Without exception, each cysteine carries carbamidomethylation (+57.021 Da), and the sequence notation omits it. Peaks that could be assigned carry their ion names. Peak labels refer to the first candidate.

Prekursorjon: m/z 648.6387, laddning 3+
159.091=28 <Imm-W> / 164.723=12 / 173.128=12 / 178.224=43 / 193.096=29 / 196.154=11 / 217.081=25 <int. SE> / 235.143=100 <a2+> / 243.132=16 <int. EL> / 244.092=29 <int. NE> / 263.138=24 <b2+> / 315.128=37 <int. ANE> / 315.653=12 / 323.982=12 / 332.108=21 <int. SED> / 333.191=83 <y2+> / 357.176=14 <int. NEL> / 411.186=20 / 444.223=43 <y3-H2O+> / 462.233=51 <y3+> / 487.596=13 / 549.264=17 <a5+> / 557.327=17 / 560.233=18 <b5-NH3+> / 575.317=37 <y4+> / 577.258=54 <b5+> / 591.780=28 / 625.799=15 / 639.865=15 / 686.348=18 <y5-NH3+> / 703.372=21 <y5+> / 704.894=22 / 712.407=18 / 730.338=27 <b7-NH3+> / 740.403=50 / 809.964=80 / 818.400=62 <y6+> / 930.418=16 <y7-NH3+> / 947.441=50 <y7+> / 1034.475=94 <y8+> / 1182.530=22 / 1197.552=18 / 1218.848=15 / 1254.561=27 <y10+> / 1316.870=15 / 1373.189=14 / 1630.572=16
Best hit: YVANELGYSEDQIEWK 99%
PTMs: none; Theoretical neutral mass: 1942.8949 Da; Backbone bonds with an ion: 10 of 15; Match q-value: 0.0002; Protein match: Glutamate binding protein (MSMEG_2727, A0QVX3); Protein's organism: Mycolicibacterium smegmatis; Order not fixed by the main ion series: Y1-V2, A3-E5, G7-Y8, W15-K16

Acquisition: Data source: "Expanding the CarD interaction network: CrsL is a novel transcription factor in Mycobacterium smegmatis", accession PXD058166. Derived from Mycolicibacterium smegmatis. Sample conditions: material: cells; genotype: wild type (untagged); time: stationary phase (24 h); medium: Middlebrook 7H9 with 0.2% glycerol and 0.05% Tween 80; extract: anti-FLAG immunoprecipitation eluate. Proteins were digested with trypsin. Data were collected with HCD fragmentation on Orbitrap Fusion Lumos.